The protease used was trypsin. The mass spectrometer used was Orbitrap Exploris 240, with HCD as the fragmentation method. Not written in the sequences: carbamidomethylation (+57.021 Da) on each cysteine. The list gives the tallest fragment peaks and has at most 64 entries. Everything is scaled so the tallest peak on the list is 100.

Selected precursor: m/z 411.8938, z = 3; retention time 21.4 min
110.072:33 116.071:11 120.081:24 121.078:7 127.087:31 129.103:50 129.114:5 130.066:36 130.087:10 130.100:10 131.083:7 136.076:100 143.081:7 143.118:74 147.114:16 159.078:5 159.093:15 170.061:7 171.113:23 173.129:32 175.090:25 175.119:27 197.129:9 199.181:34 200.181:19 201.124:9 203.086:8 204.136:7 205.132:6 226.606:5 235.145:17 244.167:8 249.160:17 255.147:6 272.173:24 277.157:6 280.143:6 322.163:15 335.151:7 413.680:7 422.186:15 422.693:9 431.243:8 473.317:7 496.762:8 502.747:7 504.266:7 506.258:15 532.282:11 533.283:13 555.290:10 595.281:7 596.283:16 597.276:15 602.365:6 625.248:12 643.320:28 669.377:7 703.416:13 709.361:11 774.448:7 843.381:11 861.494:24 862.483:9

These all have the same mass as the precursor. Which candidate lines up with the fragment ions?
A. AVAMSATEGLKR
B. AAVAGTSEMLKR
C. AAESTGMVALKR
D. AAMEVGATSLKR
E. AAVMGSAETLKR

A

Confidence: firm
Identified fragments:
ion	m/z
imm(R)	129.114
a(2)	143.118
b(2)	171.113
y(1)	175.119
y(8)^2+	431.243
y(4)	473.317
y(9)^2+	496.762
y(10)^2+	532.282
y(5)	602.365
y(6)	703.416
y(7)	774.448
y(8)	861.494